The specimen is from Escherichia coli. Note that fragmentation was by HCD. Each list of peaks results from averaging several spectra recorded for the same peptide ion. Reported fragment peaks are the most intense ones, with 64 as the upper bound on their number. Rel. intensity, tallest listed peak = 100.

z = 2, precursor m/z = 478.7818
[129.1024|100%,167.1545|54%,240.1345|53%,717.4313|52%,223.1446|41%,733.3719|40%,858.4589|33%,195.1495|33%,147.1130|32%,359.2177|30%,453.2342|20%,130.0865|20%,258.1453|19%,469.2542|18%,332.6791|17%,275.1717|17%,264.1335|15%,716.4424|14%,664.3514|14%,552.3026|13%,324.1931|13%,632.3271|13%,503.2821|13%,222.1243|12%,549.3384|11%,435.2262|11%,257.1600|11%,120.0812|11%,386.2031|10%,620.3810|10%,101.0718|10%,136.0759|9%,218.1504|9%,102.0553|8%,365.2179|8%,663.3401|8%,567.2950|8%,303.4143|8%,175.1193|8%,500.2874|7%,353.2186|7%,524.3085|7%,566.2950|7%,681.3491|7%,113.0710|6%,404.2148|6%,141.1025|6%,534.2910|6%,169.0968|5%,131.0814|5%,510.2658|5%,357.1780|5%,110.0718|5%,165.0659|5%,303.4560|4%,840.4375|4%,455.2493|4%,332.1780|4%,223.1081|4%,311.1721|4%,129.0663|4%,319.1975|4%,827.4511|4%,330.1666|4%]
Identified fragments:
m/z 129.1024: y1-18
m/z 240.1345: b2
m/z 717.4313: y7
m/z 147.1130: y1
m/z 359.2177: y7^2
m/z 130.0865: y1-17
m/z 275.1717: y5^2
m/z 222.1243: b2-18
m/z 549.3384: y5
m/z 120.0812: imm F
m/z 620.3810: y6
m/z 218.1504: y2
m/z 365.2179: y3
m/z 500.2874: internal-PAALF
m/z 353.2186: internal-PAAL
m/z 223.1081: b2-17
Shortlist: {"E[-18.0106]KPAALFAK": "99%"}
Molecular formula: C46H73N11O11; Monoisotopic mass: 955.5491 Da; Matched intensity: 40%